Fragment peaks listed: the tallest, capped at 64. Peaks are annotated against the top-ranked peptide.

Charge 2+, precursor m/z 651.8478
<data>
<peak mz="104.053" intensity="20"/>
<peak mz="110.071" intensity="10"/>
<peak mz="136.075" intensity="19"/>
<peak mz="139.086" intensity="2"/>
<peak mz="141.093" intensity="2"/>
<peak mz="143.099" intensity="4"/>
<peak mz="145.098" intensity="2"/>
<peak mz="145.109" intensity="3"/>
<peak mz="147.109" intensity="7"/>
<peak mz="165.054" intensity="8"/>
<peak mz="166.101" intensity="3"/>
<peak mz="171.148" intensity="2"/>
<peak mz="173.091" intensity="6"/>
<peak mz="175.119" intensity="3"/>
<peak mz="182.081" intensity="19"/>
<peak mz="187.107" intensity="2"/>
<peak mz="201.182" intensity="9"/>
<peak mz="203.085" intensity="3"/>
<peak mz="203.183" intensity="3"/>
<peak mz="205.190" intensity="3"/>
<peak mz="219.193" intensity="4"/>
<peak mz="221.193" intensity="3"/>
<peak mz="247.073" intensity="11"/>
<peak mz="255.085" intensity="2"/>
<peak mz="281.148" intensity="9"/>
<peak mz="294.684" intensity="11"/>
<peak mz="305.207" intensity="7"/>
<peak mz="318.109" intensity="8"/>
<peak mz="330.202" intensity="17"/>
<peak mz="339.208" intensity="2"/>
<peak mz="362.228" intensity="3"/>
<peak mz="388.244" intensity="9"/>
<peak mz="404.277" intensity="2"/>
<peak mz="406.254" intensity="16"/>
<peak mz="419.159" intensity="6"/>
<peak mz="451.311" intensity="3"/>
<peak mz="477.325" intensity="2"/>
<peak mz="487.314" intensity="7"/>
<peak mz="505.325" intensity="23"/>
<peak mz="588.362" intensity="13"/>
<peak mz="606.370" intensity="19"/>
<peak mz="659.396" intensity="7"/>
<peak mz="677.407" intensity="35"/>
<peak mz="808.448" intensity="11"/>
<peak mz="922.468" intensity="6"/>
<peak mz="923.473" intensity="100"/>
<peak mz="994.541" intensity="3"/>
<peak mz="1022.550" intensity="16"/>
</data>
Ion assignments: 923.473: b6; 677.407: b4; 505.325: b2; 104.053: imm M; 606.370: b3; 182.081: y1; 136.075: imm Y; 406.254: b1; 1022.550: b7; 588.362: b3-H2O; 247.073: int MD; 808.448: b5; 281.148: y2; 318.109: int AMD; 487.314: b2-H2O; 659.396: b4-H2O; 419.159: int TAMD; 173.091: int TA; 203.085: int AM; 994.541: a7; 477.325: a2; 145.098: int TA-CO
Candidate peptides:
1. [iTRAQ8plex]-TVTAMDVVY - 0.99
Chemical formula: C51[13C]7H95N12[15N]O18S | Precursor mass error: -2.6 ppm | Matched intensity: 73% | Backbone bonds with an ion: 8 of 8 | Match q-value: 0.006 | Specificity: one end was not made by the enzyme | Stretches of unproven order: none

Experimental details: The peptides come from proteins digested with trypsin. Tandem mass spectra were obtained on Q Exactive.